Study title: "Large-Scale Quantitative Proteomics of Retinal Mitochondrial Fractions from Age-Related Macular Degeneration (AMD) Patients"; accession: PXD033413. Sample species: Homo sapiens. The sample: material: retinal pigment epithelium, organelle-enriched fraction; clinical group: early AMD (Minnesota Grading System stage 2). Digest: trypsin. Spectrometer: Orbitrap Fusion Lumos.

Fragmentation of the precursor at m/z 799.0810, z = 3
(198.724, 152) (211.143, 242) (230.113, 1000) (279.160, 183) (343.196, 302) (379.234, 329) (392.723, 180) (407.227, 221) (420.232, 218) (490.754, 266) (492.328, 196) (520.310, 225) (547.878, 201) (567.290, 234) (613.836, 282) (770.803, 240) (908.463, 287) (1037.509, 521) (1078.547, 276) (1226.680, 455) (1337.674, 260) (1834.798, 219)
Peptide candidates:
* TQIPILTYQGGSVEAAQAFLC[+57.0215]K (highly likely)
Precursor mass error: -1.7 ppm
Matched intensity: 47%
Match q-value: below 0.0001
From protein: D-glutamate cyclase, mitochondrial (DGLUCY, Q7Z3D6)
Residues: 398-419
Protein's organism: Homo sapiens
Assigned peaks: 211.143 internal IP; 230.113 b2; 343.196 b3; 420.232 y3; 567.290 y4; 908.463 y8; 1037.509 y9; 1337.674 y13